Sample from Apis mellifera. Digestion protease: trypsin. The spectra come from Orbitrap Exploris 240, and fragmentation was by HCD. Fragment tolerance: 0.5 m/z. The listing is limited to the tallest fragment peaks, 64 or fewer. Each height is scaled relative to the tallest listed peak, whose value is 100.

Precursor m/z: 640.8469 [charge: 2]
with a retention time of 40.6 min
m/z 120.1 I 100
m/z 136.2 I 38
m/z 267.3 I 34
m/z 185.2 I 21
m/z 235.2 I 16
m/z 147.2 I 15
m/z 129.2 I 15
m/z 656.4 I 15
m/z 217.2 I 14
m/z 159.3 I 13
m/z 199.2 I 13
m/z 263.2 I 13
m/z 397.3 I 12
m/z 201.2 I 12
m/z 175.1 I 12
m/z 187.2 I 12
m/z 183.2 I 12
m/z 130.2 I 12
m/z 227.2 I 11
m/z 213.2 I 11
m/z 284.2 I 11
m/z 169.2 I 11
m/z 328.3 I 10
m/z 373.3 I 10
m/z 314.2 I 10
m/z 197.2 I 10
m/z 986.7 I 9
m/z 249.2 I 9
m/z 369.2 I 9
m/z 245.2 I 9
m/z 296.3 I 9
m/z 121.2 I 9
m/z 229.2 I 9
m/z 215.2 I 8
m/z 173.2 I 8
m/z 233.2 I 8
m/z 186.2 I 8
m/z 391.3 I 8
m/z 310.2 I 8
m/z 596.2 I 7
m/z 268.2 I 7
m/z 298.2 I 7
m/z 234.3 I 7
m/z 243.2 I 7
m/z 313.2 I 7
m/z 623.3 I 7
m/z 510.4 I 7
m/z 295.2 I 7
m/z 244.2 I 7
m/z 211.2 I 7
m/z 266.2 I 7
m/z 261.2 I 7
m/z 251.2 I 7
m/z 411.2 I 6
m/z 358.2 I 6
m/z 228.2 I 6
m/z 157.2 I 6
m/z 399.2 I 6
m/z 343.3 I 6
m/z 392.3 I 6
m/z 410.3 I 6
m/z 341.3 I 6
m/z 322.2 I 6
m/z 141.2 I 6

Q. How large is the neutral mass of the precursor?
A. The calculation (m/z − 1.00728) × 2 returns 1279.679 Da.

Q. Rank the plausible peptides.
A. FFDTNPSVLLK - 0.95

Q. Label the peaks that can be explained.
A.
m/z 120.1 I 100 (unassigned)
m/z 136.2 I 38 (unassigned)
m/z 267.3 I 34 (a2)
m/z 185.2 I 21 (unassigned)
m/z 235.2 I 16 (unassigned)
m/z 147.2 I 15 (y1)
m/z 129.2 I 15 (y1-H2O)
m/z 656.4 I 15 (y6)
m/z 217.2 I 14 (unassigned)
m/z 159.3 I 13 (unassigned)
m/z 199.2 I 13 (unassigned)
m/z 263.2 I 13 (unassigned)
m/z 397.3 I 12 (unassigned)
m/z 201.2 I 12 (unassigned)
m/z 175.1 I 12 (unassigned)
m/z 187.2 I 12 (unassigned)
m/z 183.2 I 12 (unassigned)
m/z 130.2 I 12 (unassigned)
m/z 227.2 I 11 (unassigned)
m/z 213.2 I 11 (unassigned)
m/z 284.2 I 11 (unassigned)
m/z 169.2 I 11 (unassigned)
m/z 328.3 I 10 (unassigned)
m/z 373.3 I 10 (y3)
m/z 314.2 I 10 (unassigned)
m/z 197.2 I 10 (unassigned)
m/z 986.7 I 9 (y9)
m/z 249.2 I 9 (unassigned)
m/z 369.2 I 9 (unassigned)
m/z 245.2 I 9 (unassigned)
m/z 296.3 I 9 (unassigned)
m/z 121.2 I 9 (unassigned)
m/z 229.2 I 9 (unassigned)
m/z 215.2 I 8 (unassigned)
m/z 173.2 I 8 (unassigned)
m/z 233.2 I 8 (unassigned)
m/z 186.2 I 8 (unassigned)
m/z 391.3 I 8 (unassigned)
m/z 310.2 I 8 (unassigned)
m/z 596.2 I 7 (unassigned)
m/z 268.2 I 7 (unassigned)
m/z 298.2 I 7 (unassigned)
m/z 234.3 I 7 (unassigned)
m/z 243.2 I 7 (y2-NH3)
m/z 313.2 I 7 (unassigned)
m/z 623.3 I 7 (unassigned)
m/z 510.4 I 7 (unassigned)
m/z 295.2 I 7 (b2)
m/z 244.2 I 7 (unassigned)
m/z 211.2 I 7 (unassigned)
m/z 266.2 I 7 (unassigned)
m/z 261.2 I 7 (unassigned)
m/z 251.2 I 7 (unassigned)
m/z 411.2 I 6 (unassigned)
m/z 358.2 I 6 (unassigned)
m/z 228.2 I 6 (unassigned)
m/z 157.2 I 6 (unassigned)
m/z 399.2 I 6 (unassigned)
m/z 343.3 I 6 (unassigned)
m/z 392.3 I 6 (unassigned)
m/z 410.3 I 6 (b3)
m/z 341.3 I 6 (unassigned)
m/z 322.2 I 6 (unassigned)
m/z 141.2 I 6 (unassigned)

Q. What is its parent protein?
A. Protein mini spindles isoform X1 (LOC409359, A0A7M7R580), residues 1226 to 1236.

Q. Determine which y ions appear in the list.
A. y1, y3, y6 and y9.

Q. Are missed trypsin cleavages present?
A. It has none.